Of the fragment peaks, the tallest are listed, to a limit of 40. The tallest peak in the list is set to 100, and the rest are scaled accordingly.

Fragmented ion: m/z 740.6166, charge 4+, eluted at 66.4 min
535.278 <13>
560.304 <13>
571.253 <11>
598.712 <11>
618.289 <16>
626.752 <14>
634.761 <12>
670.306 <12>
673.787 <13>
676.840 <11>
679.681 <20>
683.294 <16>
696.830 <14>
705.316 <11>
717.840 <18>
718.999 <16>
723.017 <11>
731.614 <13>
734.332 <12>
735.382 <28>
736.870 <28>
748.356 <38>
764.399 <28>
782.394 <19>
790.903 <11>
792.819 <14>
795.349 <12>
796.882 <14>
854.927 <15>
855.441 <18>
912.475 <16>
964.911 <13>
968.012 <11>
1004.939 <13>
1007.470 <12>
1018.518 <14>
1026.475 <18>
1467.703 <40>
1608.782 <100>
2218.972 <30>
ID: EVTHEATAKDEGNIIVINTC(+57.02)GFIDNAK
How sure: low, 60%
Precursor neutral mass: 2958.437 Da
Explained peaks: 560.304 = y5, 764.399 = y7, 748.356 = b14++, 1608.782 = b15, 968.012 = b18++, 1018.518 = b19++, 1007.470 = y9-H2O, 618.289 = y11-NH3++, 683.294 = b13-NH3++

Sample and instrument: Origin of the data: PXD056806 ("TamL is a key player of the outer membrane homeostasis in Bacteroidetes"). The origin of the sample is Flavobacterium johnsoniae. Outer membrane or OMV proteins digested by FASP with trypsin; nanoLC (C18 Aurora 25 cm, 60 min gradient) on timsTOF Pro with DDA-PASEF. The sample was digested using trypsin. The data come from timsTOF Pro.